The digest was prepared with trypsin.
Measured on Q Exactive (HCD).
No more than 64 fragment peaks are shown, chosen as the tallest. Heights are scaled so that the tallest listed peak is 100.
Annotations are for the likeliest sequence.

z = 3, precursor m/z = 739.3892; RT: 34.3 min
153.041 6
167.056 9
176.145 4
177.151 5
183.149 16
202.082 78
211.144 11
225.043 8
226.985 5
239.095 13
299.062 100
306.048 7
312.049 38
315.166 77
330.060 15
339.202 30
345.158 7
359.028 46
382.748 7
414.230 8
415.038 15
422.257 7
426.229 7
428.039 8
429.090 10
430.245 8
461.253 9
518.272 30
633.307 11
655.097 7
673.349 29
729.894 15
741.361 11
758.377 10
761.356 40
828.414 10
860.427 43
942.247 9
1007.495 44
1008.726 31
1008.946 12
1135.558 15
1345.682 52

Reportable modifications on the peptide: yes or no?
No, there is none to report.

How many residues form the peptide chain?
20 residues.

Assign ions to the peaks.
int(LP-CO) = 183.149 | b2 = 202.082 | int(LP) = 211.144 | b3 = 315.166 | int(PLQ) = 339.202 | int(VGMG) = 345.158 | b4 = 414.230 | y3 = 461.253 | y4 = 518.272 | y5 = 633.307 | y11 2+ = 673.349 | y12 2+ = 729.894 | b8-NH3 = 741.361 | b8 = 758.377 | y6 = 761.356 | y7 = 860.427 | y8 = 1007.495 | y9 = 1135.558 | y11 = 1345.682

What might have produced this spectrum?
- SNLVGMGVLPLQFVQDGWQK, confident, 99%

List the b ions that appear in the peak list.
b2, b3, b4 and b8.

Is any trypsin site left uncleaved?
The peptide contains none.